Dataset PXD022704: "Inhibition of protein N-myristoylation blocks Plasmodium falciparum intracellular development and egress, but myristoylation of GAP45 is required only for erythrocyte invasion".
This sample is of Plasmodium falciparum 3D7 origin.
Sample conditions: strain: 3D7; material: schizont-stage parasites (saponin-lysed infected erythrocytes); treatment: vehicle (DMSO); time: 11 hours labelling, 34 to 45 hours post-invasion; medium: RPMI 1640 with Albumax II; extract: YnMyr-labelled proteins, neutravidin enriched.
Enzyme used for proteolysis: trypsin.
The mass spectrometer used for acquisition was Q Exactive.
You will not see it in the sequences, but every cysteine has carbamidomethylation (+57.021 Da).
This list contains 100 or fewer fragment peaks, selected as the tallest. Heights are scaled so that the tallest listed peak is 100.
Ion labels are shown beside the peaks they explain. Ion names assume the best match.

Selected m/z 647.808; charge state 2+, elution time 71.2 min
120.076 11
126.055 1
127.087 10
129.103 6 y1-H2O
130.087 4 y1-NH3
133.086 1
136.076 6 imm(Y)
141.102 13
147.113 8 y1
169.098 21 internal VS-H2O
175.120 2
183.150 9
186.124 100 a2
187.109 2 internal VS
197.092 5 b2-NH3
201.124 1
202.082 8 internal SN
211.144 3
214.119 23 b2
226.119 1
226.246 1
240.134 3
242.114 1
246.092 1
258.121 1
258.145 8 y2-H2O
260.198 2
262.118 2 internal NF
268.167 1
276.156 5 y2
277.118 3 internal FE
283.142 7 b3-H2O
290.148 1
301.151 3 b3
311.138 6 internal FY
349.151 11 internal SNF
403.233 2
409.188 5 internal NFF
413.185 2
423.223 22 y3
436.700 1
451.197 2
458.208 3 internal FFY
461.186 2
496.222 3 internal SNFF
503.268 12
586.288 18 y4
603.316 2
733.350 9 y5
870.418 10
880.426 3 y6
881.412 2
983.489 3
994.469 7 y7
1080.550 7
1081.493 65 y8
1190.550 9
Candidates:
* NVSNFFYFEK 99%
Share of listed intensity explained: 75%
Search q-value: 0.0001
Protein match: YOP1-like protein, putative (PF3D7_1358700, Q8IDB8)
Protein's organism: Plasmodium falciparum
Precursor neutral mass: 1293.601 Da